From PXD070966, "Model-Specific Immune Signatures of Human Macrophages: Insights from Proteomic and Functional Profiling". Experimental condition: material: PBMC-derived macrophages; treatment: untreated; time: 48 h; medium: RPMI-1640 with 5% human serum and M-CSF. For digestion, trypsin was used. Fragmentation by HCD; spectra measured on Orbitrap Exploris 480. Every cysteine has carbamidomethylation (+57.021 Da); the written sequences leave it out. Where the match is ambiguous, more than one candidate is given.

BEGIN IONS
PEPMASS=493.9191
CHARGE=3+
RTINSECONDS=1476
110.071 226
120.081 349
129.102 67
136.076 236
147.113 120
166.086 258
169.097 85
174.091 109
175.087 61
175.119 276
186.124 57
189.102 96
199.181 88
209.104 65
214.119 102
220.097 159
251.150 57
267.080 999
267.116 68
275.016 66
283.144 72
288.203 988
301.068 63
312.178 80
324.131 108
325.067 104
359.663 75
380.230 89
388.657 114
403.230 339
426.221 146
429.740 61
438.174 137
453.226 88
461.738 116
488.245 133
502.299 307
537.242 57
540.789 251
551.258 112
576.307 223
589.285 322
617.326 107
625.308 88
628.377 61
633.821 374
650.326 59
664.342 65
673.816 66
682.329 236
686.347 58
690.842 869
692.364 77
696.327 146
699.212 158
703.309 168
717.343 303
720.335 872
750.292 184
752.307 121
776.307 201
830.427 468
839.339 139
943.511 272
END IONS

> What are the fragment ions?
175.12,y1
312.18,y2
426.22,y3
589.29,y4
717.34,y5
830.43,y6
943.51,y7
540.79,y8^2+
576.31,y9^2+
633.82,y10^2+
690.84,y11^2+
214.12,b2
537.24,b5
650.33,b6
625.31,y10-17^2+
682.33,y11-17^2+
186.12,a2
488.25,precursor-17^3+
324.13,internal-DAH
438.17,internal-NDAH
110.07,H immonium
136.08,Y immonium

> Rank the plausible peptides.
1. VNDAHLLQYNHR: 0.99

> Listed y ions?
y1, y2, y3, y4, y5, y6, y7, y8, y9, y10 and y11.

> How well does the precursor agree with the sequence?
The theoretical m/z is 493.9199, which gives an error of -1.6 ppm.

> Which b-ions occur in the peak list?
b2, b5 and b6.

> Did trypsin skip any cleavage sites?
None were missed.